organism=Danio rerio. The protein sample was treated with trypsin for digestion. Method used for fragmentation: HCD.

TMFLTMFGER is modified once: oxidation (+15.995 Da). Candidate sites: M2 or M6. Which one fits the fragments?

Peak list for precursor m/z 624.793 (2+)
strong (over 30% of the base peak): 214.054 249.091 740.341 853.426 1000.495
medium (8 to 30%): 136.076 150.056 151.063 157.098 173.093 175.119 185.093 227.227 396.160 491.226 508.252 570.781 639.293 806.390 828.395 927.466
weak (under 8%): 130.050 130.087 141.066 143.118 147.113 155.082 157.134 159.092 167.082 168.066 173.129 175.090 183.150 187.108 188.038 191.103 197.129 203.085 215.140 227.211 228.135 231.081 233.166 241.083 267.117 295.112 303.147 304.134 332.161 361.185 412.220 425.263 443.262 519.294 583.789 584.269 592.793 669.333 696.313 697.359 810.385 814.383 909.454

M2 carries the modification: TM(ox)FLTMFGER. The signal assigned to b2 at 249.091, y6 at 740.341 and y8 at 1000.495 is compatible with M2 and not with M6.

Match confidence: very strong
Marked peaks:
ion	m/z
y1	175.12
b2-CH4SO	185.09
internal LT-H2O	197.13
internal LT	215.14
b2-H2O	231.08
b2	249.09
internal M(ox)F-CO	267.12
internal M(ox)F	295.11
b3-CH4SO	332.16
y3	361.19
b3	396.16
y4	508.25
precursor-CH4SO++	592.79
y5	639.29
y6	740.34
y7	853.43
y8	1000.50